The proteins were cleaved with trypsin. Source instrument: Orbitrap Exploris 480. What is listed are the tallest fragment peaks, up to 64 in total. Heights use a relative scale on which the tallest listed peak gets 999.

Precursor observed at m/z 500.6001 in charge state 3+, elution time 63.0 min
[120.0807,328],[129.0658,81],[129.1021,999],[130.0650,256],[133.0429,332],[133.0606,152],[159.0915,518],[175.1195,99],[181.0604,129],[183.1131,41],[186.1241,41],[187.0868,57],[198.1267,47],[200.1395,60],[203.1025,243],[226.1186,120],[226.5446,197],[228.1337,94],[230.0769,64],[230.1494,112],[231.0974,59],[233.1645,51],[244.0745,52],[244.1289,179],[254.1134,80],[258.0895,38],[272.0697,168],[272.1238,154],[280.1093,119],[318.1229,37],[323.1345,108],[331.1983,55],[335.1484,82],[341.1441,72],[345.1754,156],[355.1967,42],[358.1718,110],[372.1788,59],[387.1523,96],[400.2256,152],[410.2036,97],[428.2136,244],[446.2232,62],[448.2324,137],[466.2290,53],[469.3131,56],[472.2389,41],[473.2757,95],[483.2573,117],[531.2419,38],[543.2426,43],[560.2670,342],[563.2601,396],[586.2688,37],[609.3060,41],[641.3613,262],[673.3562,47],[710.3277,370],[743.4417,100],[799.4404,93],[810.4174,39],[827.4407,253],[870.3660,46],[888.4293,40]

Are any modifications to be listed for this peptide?
No modifications to list.

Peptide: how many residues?
It has 13 residues.

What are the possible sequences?
KINIGDWINDKPS
Conf.: firm, 99%
Competing matches: n/a

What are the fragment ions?
imm. W at 159.0915, y2 at 203.1025, y5-NH3++ at 272.1238, y3 at 331.1983, int. NDK at 358.1718, y4-H2O at 428.2136, y4 at 446.2232, b4 at 469.3131, y5-NH3 at 543.2426, y5 at 560.2670, b6 at 641.3613, y6 at 673.3562, a7 at 799.4404, b7-NH3 at 810.4174, b7 at 827.4407

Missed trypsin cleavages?
Yes, 1: after K1.

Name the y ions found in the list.
y2, y3, y4, y5 and y6.

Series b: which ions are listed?
b4, b6 and b7.

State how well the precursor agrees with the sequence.
With a calculated m/z of 500.5999, the error comes to +0.3 ppm.